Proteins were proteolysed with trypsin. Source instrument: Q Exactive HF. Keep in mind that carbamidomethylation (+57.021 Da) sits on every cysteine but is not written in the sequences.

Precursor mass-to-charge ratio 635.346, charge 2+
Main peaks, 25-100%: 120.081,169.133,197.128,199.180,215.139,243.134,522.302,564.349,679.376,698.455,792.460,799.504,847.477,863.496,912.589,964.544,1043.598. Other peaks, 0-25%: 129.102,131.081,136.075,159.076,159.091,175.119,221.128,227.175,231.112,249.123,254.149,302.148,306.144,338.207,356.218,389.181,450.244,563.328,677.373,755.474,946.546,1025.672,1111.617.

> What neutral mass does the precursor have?
It comes to 1268.677 Da, via (m/z − 1.00728) × 2.

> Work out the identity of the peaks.
imm(F) = 120.081, a2 = 131.081, imm(Y) = 136.075, b2 = 159.076, y1 = 175.119, b3 = 306.144, b4-H2O = 389.181, y4 = 564.349, y5 = 679.376, y6 = 792.460, y7 = 863.496, y8 = 964.544, y9 = 1111.617

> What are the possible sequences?
* SAFTALDYLIR (99%)
Probable second peptide in the scan: ELLLTPILISR (2+), giving b2 = 243.134, b3 = 356.218, y6 = 698.455, y7 = 799.504, y8 = 912.589, y9 = 1025.672